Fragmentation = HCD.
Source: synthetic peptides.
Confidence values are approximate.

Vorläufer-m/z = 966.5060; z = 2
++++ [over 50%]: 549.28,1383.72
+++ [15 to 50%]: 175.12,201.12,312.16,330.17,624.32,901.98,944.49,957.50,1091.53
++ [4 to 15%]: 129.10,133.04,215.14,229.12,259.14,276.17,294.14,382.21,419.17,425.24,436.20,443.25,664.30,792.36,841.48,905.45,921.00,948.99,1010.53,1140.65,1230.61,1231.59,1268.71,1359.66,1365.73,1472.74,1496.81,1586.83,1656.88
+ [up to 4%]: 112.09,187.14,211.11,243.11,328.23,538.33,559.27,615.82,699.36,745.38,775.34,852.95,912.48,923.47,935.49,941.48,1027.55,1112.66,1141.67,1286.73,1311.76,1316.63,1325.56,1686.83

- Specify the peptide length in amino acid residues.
  15 amino acid residues.

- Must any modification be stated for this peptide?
  Yes. To be listed: carbamidomethylation on C13.

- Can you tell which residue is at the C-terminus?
  R, that is, arginine.

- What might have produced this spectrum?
  EVTLLERWIQDLC[Carbamidomethyl]TR
Probability correct: 0.99

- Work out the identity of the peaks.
  y4 at 549.28, b11 at 1383.72, parent-H2O^2+ at 957.50, y9^2+ at 624.32, y8 at 1091.53, y1 at 175.12, b3 at 330.17, b3-H2O at 312.16, y14^2+ at 901.98, a2 at 201.12, y6 at 792.36, y10-NH3 at 1359.66, b4-H2O at 425.24, y11-NH3 at 1472.74, y7 at 905.45, y3-NH3 at 419.17, y5 at 664.30, b4 at 443.25, b10 at 1268.71, b2 at 229.12, b7 at 841.48, y9-NH3 at 1230.61, y2 at 276.17, y3 at 436.20, b9 at 1140.65, y2-NH3 at 259.14, b12 at 1496.81, b8-NH3 at 1010.53, internal TL at 215.14, b11-H2O at 1365.73, imm(C(cam)) at 133.04, b5-H2O at 538.33, b2-H2O at 211.11, b8 at 1027.55, internal TL-CO at 187.14, internal TLL at 328.23, imm(R-NH3) at 112.09, y6-NH3 at 775.34, y11^2+ at 745.38